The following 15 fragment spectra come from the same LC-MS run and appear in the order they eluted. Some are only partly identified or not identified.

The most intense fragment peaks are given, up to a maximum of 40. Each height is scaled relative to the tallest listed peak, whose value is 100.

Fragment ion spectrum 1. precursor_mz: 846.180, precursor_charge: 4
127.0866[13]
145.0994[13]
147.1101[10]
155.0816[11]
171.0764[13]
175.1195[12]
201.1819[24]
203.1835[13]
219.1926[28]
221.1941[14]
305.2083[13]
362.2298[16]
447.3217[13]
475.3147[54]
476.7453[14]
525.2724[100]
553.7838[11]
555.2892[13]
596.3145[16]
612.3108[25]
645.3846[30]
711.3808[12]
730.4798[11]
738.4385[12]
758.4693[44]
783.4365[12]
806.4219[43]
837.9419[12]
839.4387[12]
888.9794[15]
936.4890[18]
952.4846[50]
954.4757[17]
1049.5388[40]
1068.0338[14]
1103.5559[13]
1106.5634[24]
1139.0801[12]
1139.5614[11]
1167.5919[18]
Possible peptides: {"(+304.21)-GLP(+15.99)GIP(+15.99)GK(+304.21)DGENGEDGAAGPP(+15.99)GAVGP(+15.99)P(+15.99)GPR": "20%", "(+304.21)-GLP(+15.99)GIP(+15.99)GK(+304.21)DGENGEDGAAGPP(+15.99)GAVGPP(+15.99)GP(+15.99)R": "20%"}
Positional isomers that this scan does not fully resolve.
What each peak is under the best match: y11++ (525.2724) | b2 (475.3147) | y10 (952.4846) | b5 (758.4693) | y11 (1049.5388) | b4 (645.3846) | y6 (612.3108) | y12 (1106.5634) | b1 (362.2298) | y10++ (476.7453) | int P(+15.99)G (171.0764) | a2 (447.3217) | y5 (555.2892) | int GP-CO (127.0866) | b9++ (738.4385) | y1 (175.1195) | y7 (711.3808) | y9 (839.4387) | int GP (155.0816) | a5 (730.4798) | y12++ (553.7838)

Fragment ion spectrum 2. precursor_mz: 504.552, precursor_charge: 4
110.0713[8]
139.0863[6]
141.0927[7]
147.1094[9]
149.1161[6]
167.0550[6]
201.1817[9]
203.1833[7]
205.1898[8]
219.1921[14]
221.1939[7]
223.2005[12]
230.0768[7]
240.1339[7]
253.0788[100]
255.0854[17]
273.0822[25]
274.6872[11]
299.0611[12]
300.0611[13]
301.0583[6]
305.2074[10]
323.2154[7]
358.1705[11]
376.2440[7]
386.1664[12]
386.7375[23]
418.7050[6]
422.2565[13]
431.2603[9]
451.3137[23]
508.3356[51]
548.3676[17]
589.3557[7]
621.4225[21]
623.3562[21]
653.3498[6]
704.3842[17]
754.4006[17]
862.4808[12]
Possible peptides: {"(+304.21)-AAAAAAAAPAAAAAAAPK(+304.21)": "60%"}
What each peak is: y1 (451.3137) | y2 (548.3676) | y2++ (274.6872) | whole tag (305.2074) | b4 (589.3557) | b1 (376.2440)

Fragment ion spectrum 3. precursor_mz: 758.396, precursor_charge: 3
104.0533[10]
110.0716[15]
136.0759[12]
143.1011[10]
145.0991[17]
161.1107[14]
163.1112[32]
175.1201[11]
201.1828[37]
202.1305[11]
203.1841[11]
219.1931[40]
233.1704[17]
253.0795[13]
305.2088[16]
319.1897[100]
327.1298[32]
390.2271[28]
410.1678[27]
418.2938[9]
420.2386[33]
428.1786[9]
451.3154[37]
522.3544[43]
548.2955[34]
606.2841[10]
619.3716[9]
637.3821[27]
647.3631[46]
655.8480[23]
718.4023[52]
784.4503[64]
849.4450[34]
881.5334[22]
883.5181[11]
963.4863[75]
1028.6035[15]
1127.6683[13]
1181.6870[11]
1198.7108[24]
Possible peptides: {"(+304.21)-N(+0.98)QVAMNPNN(+0.98)TVFDAK(+304.21)": "50%", "(+304.21)-N(+0.98)QVAMNPN(+0.98)NTVFDAK(+304.21)": "45%"}
Positional isomers that this scan does not fully resolve.
What each peak is under the best match: b6 (963.4863) | y4 (784.4503) | b4 (718.4023) | b3 (647.3631) | y2 (522.3544) | y1 (451.3154) | b5 (849.4450) | b2 (548.2955) | b1 (420.2386) | int PNN(+0.98) (327.1298) | y3 (637.3821) | y9++ (655.8480) | y5 (883.5181) | Imm-M (104.0533) | int PNN(+0.98)T (428.1786) | a3 (619.3716)

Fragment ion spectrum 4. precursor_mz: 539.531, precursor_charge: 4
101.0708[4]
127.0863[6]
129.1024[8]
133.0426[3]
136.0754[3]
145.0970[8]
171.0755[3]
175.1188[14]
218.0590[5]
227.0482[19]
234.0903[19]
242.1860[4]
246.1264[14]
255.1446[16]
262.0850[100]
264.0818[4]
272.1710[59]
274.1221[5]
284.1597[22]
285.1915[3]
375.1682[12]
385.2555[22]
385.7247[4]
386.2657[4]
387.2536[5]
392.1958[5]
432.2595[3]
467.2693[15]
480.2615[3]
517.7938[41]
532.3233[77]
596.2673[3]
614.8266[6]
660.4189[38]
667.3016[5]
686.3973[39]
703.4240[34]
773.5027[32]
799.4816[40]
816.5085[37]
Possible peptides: {"(+304.21)-KHEAIETDIFAYEER": "45%", "K(+304.21)HEAIETDIFAYEER": "25%"}
Positional isomers that this scan does not fully resolve.
What each peak is under the best match: y1 (175.1188) | b8++ (614.8266) | y5 (667.3016) | b4++ (385.7247) | Imm-Y (136.0754) | y4 (596.2673)

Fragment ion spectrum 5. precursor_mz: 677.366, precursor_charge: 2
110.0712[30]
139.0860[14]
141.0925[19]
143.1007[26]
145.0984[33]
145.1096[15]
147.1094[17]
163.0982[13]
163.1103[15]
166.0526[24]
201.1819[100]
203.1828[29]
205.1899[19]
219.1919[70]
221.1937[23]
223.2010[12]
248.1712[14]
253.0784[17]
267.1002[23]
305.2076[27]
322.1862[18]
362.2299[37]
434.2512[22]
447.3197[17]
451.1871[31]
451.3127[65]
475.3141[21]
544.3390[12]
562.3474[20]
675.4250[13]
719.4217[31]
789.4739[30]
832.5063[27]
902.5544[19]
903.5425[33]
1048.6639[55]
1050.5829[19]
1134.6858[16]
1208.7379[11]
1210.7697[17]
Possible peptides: {"(+304.21)-EITALAPSTM(+15.99)": "99%"}
What each peak is: b6 (903.5425) | y4 (451.1871) | b4 (719.4217) | b5 (832.5063) | y1 (166.0526) | y2 (267.1002) | b1 (434.2512)

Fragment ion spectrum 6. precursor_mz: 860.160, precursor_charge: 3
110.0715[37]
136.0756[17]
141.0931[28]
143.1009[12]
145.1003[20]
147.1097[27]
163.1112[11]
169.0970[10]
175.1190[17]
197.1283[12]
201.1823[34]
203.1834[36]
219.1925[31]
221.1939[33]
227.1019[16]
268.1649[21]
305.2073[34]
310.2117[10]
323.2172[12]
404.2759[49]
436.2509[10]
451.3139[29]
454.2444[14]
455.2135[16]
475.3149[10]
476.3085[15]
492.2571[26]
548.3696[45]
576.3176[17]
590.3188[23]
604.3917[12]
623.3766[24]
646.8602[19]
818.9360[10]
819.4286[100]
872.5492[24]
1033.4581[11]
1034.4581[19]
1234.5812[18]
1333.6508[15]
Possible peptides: {"(+304.21)-VAP(+15.99)EEHPVLLTEAPLNPK(+304.21)": "30%", "(+304.21)-VAPEEH(+15.99)PVLLTEAPLNPK(+304.21)": "10%"}
Positional isomers that this scan does not fully resolve.
What each peak is under the best match: b1 (404.2759) | y2 (548.3696) | Imm-H (110.0715) | y1 (451.3139) | b6++ (492.2571) | y5 (872.5492) | b8++ (590.3188) | b9++ (646.8602) | int PVL (310.2117) | b2 (475.3149)

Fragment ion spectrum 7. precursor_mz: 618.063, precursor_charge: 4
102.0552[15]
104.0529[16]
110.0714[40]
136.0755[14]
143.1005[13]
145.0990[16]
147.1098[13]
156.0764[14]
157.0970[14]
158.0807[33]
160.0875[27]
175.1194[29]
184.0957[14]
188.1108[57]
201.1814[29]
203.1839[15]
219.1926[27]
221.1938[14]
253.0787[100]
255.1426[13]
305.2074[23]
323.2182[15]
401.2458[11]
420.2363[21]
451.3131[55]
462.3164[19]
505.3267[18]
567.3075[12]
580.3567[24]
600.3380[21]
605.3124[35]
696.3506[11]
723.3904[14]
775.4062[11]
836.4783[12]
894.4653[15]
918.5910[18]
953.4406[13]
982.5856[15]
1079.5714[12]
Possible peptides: {"(+304.21)-DFEQEMTTAASSSSLEK(+304.21)": "90%"}
What each peak is: y1 (451.3131) | y2 (580.3567) | b1 (420.2363) | Imm-M (104.0529) | Imm-E (102.0552) | b5 (953.4406) | b2 (567.3075) | b3 (696.3506)

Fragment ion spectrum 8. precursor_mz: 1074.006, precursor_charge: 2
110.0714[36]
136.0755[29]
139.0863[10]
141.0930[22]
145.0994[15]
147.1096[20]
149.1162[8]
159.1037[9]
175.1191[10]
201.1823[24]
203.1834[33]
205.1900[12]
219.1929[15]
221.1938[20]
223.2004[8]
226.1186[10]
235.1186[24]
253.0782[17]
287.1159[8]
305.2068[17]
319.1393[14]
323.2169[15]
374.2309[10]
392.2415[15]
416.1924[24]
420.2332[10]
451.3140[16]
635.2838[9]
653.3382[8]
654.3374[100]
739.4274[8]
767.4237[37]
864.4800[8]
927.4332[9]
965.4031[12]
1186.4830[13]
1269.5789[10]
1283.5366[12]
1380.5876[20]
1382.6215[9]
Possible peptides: {"(+304.21)-SFDIPPPPMDESNPHY": "90%"}
What each peak is: b3 (654.3374) | b4 (767.4237) | Imm-H (110.0714) | Imm-Y (136.0755) | int PH (235.1186) | y3 (416.1924) | y12 (1380.5876) | b1 (392.2415) | y2 (319.1393) | y10 (1186.4830) | y11 (1283.5366) | int PPPPMD (635.2838) | b5 (864.4800) | a4 (739.4274)

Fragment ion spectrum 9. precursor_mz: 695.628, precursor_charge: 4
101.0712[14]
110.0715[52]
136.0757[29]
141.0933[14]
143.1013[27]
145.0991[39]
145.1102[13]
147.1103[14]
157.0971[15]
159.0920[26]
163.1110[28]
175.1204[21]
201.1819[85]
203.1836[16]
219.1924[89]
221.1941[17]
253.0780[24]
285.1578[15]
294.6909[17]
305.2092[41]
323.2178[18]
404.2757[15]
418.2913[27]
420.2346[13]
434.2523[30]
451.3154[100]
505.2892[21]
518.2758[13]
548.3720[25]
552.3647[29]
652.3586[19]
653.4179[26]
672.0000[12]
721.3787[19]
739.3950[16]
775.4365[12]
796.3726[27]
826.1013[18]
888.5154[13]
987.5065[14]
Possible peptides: {"(+304.21)-EAFSLFDK(+304.21)DGDGTITTK(+304.21) + a sodium ion in place of a proton (+21.982 Da) (site open)": "40%"}
What each peak is: y1 (451.3154) | whole tag (305.2092) | b1 (434.2523) | y2 (552.3647) | y3 (653.4179) | b2 (505.2892) | b4-H2O (721.3787) | b3 (652.3586) | b4 (739.3950)

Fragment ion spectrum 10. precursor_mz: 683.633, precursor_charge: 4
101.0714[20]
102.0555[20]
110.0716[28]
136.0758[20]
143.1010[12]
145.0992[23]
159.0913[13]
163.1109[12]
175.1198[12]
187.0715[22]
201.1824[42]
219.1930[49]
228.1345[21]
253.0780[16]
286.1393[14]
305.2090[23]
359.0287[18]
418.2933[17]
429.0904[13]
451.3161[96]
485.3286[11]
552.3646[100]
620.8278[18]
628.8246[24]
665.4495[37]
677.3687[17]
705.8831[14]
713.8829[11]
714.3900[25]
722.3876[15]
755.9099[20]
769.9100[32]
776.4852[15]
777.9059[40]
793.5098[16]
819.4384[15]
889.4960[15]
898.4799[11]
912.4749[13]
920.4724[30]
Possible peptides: no confident match

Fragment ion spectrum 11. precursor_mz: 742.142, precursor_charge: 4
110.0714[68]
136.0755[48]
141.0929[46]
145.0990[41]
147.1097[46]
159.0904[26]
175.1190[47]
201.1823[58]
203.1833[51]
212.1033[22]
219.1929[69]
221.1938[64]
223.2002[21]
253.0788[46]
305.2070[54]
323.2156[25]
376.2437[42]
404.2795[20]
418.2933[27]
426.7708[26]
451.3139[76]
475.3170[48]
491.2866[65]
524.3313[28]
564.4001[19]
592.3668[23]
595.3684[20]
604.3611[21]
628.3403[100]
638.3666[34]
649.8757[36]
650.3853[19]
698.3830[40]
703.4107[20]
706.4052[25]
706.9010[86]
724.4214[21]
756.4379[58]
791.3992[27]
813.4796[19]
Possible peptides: {"(+304.21)-K(+304.21)DLFAN(+0.98)NVLSGGTTM(+15.99)YPGIADR": "80%", "(+304.21)-K(+304.21)DLFANN(+0.98)VLSGGTTM(+15.99)YPGIADR": "5%"}
Positional isomers that this scan does not fully resolve.
What each peak is under the best match: y6 (628.3403) | b7++ (706.9010) | b8++ (756.4379) | Imm-Y (136.0755) | y1 (175.1190) | b7-NH3++ (698.3830) | b6++ (649.8757) | y7 (791.3992) | b2++ (426.7708) | b5++ (592.3668)

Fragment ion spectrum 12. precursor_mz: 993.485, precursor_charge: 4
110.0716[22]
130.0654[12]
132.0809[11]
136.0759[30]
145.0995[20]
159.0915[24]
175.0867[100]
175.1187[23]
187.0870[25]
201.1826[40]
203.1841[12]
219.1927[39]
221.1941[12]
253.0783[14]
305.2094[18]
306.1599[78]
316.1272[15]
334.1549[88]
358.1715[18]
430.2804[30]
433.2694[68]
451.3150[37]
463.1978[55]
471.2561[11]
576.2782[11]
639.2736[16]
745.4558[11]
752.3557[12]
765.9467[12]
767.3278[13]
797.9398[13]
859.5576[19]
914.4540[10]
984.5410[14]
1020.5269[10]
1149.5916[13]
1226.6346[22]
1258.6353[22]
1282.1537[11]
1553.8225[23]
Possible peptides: {"FWEIISDEHGIQPTGEYTGTDK(+304.21)DLM(+15.99)ELQLER": "60%"}
What each peak is: b2 (334.1549) | a2 (306.1599) | b3 (463.1978) | Imm-Y (136.0759) | Imm-W (159.0915) | y1 (175.1187) | Imm-H (110.0716) | y19-CH4SO++ (1226.6346) | y19++ (1258.6353) | y10++ (797.9398) | y10-CH4SO++ (765.9467) | b4 (576.2782)

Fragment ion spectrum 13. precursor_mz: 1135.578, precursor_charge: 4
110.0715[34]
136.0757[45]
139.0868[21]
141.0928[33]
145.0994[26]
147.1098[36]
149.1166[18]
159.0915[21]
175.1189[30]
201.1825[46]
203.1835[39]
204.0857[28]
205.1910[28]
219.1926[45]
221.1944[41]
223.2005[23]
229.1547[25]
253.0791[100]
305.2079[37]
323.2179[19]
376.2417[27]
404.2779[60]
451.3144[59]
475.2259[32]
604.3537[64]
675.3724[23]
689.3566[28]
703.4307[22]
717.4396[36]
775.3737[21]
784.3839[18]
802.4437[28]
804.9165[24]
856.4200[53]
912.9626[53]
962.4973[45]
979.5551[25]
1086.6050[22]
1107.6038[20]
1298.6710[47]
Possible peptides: {"(+304.21)-VALDFEQEM(+15.99)TTAASSSSLEK(+304.21)SYQLPDGQVITIGNER": "90%"}
What each peak is: b1 (404.2779) | y12 (1298.6710) | Imm-Y (136.0757) | y4 (475.2259) | y1 (175.1189) | y6 (689.3566) | y7 (802.4437) | b6 (979.5551) | y10 (1086.6050) | b4 (703.4307) | b7 (1107.6038)

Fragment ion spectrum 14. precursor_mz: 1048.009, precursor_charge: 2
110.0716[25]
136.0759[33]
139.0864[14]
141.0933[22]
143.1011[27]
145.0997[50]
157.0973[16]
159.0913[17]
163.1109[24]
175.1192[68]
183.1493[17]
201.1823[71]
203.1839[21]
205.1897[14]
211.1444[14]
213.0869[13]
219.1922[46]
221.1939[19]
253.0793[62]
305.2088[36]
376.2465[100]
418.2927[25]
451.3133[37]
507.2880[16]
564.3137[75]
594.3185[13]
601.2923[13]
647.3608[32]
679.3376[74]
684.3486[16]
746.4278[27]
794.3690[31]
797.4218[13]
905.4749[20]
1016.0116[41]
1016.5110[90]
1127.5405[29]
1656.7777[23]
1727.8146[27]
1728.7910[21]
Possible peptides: {"(+304.21)-AMSIM(+15.99)NSFVN(+0.98)DIFER": "99%"}
What each peak is: b1 (376.2465) | parent-CH4SO++ isotope (1016.5110) | y4 (564.3137) | y5 (679.3376) | y1 (175.1192) | parent-CH4SO++ (1016.0116) | y6 (794.3690) | y9 (1127.5405) | b2 (507.2880) | b3 (594.3185)

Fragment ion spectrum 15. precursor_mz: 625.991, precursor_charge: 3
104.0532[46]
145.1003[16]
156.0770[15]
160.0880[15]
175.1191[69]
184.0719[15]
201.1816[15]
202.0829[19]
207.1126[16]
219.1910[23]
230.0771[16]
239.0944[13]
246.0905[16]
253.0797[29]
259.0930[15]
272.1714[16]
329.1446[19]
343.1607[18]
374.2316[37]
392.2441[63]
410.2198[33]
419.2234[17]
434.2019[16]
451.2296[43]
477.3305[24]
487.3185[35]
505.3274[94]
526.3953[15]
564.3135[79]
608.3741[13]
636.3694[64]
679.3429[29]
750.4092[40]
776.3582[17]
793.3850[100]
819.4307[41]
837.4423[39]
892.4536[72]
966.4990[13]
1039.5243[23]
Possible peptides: {"(+304.21)-SIMNSFVNDIFER": "99%"}
What each peak is: y6 (793.3850) | b2 (505.3274) | y4 (564.3135) | y7 (892.4536) | y1 (175.1191) | b3 (636.3694) | b1 (392.2441) | Imm-M (104.0532) | y3 (451.2296) | b5-H2O (819.4307) | b4 (750.4092) | b5 (837.4423) | b2-H2O (487.3185) | y5 (679.3429) | a2 (477.3305) | y8 (1039.5243) | int NS (202.0829) | int VND (329.1446) | int NDI (343.1607) | y6-NH3 (776.3582) | int ND (230.0771) | y3-NH3 (434.2019) | int MN (246.0905) | int NS-H2O (184.0719) | a3 (608.3741) | b6-H2O (966.4990)

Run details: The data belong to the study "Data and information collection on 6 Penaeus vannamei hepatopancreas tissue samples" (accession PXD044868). This sample is of Penaeus vannamei origin. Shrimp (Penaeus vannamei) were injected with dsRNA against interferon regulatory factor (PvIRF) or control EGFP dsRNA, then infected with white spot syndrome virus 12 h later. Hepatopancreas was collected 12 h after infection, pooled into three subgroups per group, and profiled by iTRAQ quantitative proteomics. Experimental condition: material: hepatopancreas; treatment: white spot syndrome virus infection; time: 12 h post infection. Digestion was done with trypsin. Acquisition was done on Q Exactive HF.